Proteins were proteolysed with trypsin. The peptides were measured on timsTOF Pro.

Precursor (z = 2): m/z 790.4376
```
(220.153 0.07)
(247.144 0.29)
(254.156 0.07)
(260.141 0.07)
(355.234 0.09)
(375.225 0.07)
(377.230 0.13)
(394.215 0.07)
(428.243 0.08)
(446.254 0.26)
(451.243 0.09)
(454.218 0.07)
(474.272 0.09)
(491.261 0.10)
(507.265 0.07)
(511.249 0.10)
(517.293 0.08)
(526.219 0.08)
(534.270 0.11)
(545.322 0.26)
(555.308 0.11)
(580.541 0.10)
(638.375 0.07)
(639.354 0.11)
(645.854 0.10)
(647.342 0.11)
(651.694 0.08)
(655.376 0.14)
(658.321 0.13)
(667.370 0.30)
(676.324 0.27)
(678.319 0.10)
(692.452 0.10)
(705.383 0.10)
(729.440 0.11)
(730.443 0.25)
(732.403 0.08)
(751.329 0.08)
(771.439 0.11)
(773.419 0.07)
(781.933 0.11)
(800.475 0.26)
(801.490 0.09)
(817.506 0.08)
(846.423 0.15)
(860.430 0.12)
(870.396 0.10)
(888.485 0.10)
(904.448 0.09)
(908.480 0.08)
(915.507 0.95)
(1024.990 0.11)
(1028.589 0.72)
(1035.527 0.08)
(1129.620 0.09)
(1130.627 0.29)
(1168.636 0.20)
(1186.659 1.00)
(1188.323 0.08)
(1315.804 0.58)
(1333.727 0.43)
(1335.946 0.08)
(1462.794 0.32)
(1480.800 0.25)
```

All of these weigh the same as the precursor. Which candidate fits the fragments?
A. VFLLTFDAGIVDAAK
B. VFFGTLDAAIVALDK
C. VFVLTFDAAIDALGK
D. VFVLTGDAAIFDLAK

B: VFFGTLDAAIVALDK.

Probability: 99%
Assignments:
  375.225 y3+
  446.254 y4+
  545.322 y5+
  729.440 y7+
  800.475 y8+
  915.507 y9+
  1028.589 y10+
  1129.620 y11+
  1186.659 y12+
  1333.727 y13+
  667.370 y13++
  1480.800 y14+
  247.144 b2+
  394.215 b3+
  1035.527 b10+
  428.243 y4-H2O+
  1168.636 y12-H2O+
  1462.794 y14-H2O+
  732.403 y14-NH3++
  534.270 b5-H2O+
  647.342 b6-H2O+
  904.448 b9-H2O+
  781.933 prec-NH3++
  355.234 internal AAIV